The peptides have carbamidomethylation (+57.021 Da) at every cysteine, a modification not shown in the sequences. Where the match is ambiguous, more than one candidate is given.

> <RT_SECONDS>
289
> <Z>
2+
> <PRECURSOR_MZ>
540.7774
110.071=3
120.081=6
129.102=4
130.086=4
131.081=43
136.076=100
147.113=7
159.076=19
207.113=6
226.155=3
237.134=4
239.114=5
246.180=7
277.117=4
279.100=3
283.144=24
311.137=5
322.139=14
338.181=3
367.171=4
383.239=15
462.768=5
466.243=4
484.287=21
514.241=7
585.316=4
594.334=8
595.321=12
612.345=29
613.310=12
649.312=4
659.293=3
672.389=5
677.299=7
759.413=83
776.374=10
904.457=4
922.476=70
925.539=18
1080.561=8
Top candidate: SAYFQTHVK
ID confidence: almost certain
Modifications: none; Precursor neutral mass: 1079.540 Da; Order taken from the database: S1-A2
Ion assignments: immonium H 110.071 | immonium F 120.081 | y1-H2O 129.102 | y1-NH3 130.086 | a2 131.081 | immonium Y 136.076 | y1 147.113 | b2 159.076 | HV internal 237.134 | TH internal 239.114 | y2 246.180 | YF-CO internal 283.144 | YF internal 311.137 | b3 322.139 | THV internal 338.181 | QTH internal 367.171 | y3 383.239 | QTHV internal 466.243 | y4 484.287 | FQTH internal 514.241 | y5-H2O 594.334 | y5-NH3 595.321 | y5 612.345 | y6 759.413 | y7-H2O 904.457 | y7 922.476

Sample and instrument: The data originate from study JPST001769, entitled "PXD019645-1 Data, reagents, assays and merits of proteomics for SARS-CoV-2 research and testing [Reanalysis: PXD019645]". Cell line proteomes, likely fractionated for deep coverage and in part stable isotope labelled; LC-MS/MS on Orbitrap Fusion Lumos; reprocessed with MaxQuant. Protease for the digest: trypsin. Measurements were performed with Orbitrap Fusion Lumos as the instrument.